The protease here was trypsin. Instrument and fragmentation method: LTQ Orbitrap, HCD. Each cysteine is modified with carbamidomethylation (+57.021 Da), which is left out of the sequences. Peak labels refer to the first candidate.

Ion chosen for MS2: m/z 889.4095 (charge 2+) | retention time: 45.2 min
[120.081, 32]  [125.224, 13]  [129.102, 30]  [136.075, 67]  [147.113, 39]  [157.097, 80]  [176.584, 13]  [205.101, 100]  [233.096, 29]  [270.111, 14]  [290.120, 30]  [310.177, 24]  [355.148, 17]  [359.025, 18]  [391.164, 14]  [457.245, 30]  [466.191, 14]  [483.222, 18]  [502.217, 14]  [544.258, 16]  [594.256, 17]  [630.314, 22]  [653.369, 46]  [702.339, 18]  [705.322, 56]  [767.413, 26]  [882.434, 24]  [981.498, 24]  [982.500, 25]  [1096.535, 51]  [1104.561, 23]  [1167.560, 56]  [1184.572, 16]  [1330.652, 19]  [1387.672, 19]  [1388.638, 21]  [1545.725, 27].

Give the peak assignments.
{"y1 +K": 147.11, "y2 +Y": 310.18, "y3 +F": 457.25, "y5 +PV": 653.37, "y6 +N": 767.41, "y7 +D": 882.43, "y8 +V": 981.50, "y9 +D": 1096.54, "y10 +A": 1167.56, "y11 +Y": 1330.65, "y12 +G": 1387.67, "y14 +GT": 1545.73, "b2 +TM": 233.10, "b3 +G": 290.12, "b4 +T": 391.16, "y1-H2O": 129.10, "a2": 205.10, "imm. F": 120.08, "imm. Y": 136.08, "y8 isotope": 982.50}

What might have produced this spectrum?
#1 TMGTGYADVDNPVFYK - secure, 99%

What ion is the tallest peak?
The annotation at m/z 205.101 is a2, which stands for the first 2 residues (TM), charge 1+, minus CO.